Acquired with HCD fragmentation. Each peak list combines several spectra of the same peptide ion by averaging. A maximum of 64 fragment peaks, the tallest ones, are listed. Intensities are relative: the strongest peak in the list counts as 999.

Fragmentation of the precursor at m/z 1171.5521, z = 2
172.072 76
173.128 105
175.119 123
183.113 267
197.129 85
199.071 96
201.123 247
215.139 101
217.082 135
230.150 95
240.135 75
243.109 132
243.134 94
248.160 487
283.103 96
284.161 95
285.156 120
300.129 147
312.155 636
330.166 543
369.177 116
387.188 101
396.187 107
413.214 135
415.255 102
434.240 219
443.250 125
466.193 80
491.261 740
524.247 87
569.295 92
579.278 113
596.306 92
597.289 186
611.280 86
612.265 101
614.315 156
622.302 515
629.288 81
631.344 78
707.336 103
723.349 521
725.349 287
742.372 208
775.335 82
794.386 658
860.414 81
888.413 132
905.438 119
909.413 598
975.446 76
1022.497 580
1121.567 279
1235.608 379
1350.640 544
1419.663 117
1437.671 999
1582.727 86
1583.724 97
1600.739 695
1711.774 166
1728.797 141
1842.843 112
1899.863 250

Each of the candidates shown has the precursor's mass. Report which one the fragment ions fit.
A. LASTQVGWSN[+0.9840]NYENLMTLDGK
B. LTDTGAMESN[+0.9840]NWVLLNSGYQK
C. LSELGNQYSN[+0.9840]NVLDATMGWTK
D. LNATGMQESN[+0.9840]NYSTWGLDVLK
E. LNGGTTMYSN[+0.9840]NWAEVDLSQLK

C. The counts of b and y ions that match are 0 for A, 2 for B, 22 for C, 1 for D and 2 for E.

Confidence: 0.95
Next best: LSELGNQYSNN[+0.9840]VLDATMGWTK (confidence 0.05)
What each peak is, assuming the first: 172.072 (internal-GN), 173.128 (a2), 183.113 (b2-H2O), 199.071 (internal-SE-H2O), 201.123 (b2), 215.139 (internal-EL-CO), 217.082 (internal-SE), 230.150 (y2-H2O), 243.109 (internal-NQ), 243.134 (internal-EL), 248.160 (y2), 285.156 (internal-LGN), 300.129 (internal-GNQ), 312.155 (b3-H2O), 330.166 (b3), 387.188 (internal-SELG), 413.214 (internal-LGNQ), 415.255 (a4), 434.240 (y3), 443.250 (b4), 491.261 (y4), 596.306 (b6-H2O), 597.289 (b6-NH3), 614.315 (b6), 622.302 (y5), 723.349 (y6), 725.349 (b7-NH3), 742.372 (b7), 794.386 (y7), 888.413 (b8-NH3), 905.438 (b8), 909.413 (y8), 975.446 (b9-NH3), 1022.497 (y9), 1121.567 (y10), 1235.608 (y11), 1350.640 (y12), 1419.663 (y13-H2O), 1437.671 (y13), 1582.727 (y14-H2O), 1583.724 (y14-H2O+i), 1600.739 (y14), 1711.774 (y15-NH3), 1728.797 (y15), 1842.843 (y16), 1899.863 (y17)